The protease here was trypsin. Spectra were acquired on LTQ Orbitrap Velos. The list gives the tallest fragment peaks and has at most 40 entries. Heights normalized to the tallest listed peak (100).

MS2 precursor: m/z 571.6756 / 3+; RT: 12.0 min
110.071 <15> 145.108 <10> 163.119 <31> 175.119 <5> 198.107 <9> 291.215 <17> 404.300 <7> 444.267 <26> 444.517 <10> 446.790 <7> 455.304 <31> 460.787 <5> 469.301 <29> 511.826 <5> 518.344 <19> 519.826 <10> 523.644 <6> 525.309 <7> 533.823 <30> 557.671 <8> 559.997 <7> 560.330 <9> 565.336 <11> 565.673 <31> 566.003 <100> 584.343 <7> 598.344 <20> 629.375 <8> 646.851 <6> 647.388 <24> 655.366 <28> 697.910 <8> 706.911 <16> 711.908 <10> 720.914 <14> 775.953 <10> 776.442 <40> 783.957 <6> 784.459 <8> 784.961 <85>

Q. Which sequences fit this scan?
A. [iTRAQ4plex]-RLNK[iTRAQ4plex]HEENLK[iTRAQ4plex]
Est. probability: 0.99
Other candidates: none in contention

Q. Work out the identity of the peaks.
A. 291.22 is y1, 404.30 is y2, 518.34 is y3, 647.39 is y4, 706.91 is y9(2+), 469.30 is b5(2+), 533.82 is b6(2+), 598.34 is b7(2+), 655.37 is b8(2+), 711.91 is b9(2+), 629.38 is y4-H2O, 584.34 is y7-H2O(2+), 697.91 is y9-H2O(2+), 460.79 is b5-NH3(2+), 525.31 is b6-NH3(2+), 646.85 is b8-NH3(2+), 565.67 is precursor-H2O(3+), 566.00 is precursor-NH3(3+), 110.07 is immonium H, 145.11 is whole tag

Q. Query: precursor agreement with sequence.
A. Theoretical m/z = 571.6759, thus error = -0.5 ppm.

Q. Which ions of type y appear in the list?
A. y1, y2, y3, y4 and y9.